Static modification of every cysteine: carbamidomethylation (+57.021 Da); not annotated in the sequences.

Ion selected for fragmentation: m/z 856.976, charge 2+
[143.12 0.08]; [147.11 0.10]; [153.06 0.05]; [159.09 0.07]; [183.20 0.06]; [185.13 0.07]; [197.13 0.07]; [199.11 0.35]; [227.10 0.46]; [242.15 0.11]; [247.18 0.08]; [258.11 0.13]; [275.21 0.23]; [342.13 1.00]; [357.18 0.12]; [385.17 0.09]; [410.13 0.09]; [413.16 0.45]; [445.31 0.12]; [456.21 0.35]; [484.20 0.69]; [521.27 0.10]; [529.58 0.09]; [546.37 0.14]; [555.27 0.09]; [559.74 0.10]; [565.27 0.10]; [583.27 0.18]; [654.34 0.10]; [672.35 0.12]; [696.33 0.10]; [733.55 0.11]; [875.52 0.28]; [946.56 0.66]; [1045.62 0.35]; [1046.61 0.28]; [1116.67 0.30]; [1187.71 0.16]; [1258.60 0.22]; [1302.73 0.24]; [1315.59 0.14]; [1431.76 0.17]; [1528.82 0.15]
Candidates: {"LAPEDAAVASELTAVKK": "near certain"}
Calculated mass: 1711.9356 Da
Backbone bonds with an ion: 12 of 16
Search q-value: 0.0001
Taxon: Madurella mycetomatis
Order taken from the database: L1-A2, S10-L12, A14-V15
Peak annotations: {"int(PED)": 342.13, "int(PEDAA)": 484.20, "y9+": 946.56, "int(APED)": 413.16, "y10+": 1045.62, "y11+": 1116.67, "y8+": 875.52, "y13+": 1302.73, "y2+": 275.21, "int(PEDAAV)": 583.27, "y14+": 1431.76, "y12+": 1187.71, "y15+": 1528.82, "y5+": 546.37, "int(DAA)": 258.11, "int(DAAV)": 357.18, "y4+": 445.31, "int(AAV)": 242.15, "y1+": 147.11, "b2+": 185.13}

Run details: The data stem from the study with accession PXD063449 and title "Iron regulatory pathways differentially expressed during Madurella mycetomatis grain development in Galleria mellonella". Organism(s): Madurella mycetomatis. The sample: strain: MM55; material: mycelia; treatment: iron limitation; time: 7 days; medium: iron-deplete yeast nitrogen base with glucose and glutamine, pH 6.5; extract: SDS lysate, FASP tryptic digest. The proteins had been digested by trypsin. Mass spectrometer: Q Exactive. Fragmentation method: HCD.